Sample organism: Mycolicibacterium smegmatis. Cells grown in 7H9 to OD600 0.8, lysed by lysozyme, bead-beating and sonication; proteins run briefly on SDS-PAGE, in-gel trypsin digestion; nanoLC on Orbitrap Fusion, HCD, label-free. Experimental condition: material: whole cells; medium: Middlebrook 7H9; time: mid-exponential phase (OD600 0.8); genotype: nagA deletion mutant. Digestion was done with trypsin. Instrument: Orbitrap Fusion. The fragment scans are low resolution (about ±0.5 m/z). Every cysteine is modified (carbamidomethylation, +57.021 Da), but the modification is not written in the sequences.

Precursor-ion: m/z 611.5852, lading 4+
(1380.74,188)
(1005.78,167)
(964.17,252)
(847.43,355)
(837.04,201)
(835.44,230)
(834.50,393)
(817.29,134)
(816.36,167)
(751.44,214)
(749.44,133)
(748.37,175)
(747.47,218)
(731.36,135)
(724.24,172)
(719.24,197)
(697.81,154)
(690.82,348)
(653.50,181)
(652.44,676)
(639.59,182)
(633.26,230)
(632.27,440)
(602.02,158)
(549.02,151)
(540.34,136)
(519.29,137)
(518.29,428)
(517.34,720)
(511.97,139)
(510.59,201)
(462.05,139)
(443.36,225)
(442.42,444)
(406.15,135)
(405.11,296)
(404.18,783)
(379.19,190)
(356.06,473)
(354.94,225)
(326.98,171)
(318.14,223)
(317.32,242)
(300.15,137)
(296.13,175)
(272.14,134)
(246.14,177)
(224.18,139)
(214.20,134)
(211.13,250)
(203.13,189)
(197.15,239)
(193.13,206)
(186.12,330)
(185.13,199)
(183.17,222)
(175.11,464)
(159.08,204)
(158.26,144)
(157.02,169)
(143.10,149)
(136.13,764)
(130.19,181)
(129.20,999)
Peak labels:
y1: 175.11
y2: 246.14
y3: 317.32
y3++: 159.08
y4: 404.18
y5: 517.34
y6: 632.27
y7: 747.47
y8: 834.50
y13++: 690.82
b4: 442.42
b6: 652.44
b6++: 326.98
b7: 751.44
b15++: 724.24
b19++: 964.17
y3-NH3: 300.15
y8-H2O: 816.36
b2-H2O: 224.18
a2: 214.20
Y immonium: 136.13
y4 M+1: 405.11
y6 M+1: 633.26
b6 M+1: 653.50
y8 M+1: 835.44
Sequence: KLTVPLVAGGKPVEGYSDDLSAAR
Chance of being right: 99%
Chemical formula: C108H179N29O35 | Monoisotopic mass: 2442.3118 Da | Precursor mass error: -0.1 ppm | Matched intensity: 49% | Backbone bonds with an ion: 13 of 23 | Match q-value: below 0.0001 | Measured neutral mass: 2442.312 Da | Residues whose order the peaks leave open: K1-V4, P5-L6, A8-K11, P12-G15